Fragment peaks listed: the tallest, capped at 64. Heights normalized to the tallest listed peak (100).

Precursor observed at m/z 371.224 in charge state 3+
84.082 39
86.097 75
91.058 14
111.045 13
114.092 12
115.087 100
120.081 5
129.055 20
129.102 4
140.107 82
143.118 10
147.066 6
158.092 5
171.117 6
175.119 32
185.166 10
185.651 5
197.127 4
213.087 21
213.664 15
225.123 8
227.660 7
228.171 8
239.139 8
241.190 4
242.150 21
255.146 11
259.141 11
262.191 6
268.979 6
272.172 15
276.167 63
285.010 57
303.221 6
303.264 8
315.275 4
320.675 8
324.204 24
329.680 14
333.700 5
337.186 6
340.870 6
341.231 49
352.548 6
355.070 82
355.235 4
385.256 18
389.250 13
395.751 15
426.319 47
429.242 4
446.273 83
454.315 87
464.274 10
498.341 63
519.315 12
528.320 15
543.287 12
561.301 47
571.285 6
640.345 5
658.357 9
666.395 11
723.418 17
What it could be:
#1 K[+56.0262]RLPDGLTR	favoured, 75%
#2 [+56.0262]-KRLPDGLTR	outside chance, 15%
Source protein: DNA replication licensing factor MCM5 (MCM5, P33992); Location: 363-371; Measured neutral mass: 1110.650 Da
Identified fragments, assuming the first: [(86.097, "imm. L/I"), (158.092, "y1-17"), (171.117, "b2^2+"), (175.119, "y1"), (213.087, "internal PD"), (227.660, "b3^2+"), (259.141, "y2-17"), (276.167, "y2"), (320.675, "y6-18^2+"), (324.204, "b2-17"), (329.680, "y6^2+"), (333.700, "b5^2+"), (341.231, "b2"), (389.250, "y3"), (426.319, "a3"), (429.242, "y4-17"), (446.273, "y4"), (454.315, "b3"), (464.274, "y8^2+"), (543.287, "y5-18"), (561.301, "y5"), (640.345, "y6-18"), (658.357, "y6"), (666.395, "b5"), (723.418, "b6")]

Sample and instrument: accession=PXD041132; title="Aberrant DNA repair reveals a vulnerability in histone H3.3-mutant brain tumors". The sample was sourced from Homo sapiens. The sample: strain: U2OS; material: cells (histone gel bands from total extract). The digest was prepared with trypsin. How were the spectra acquired? On Q Exactive HF, using HCD.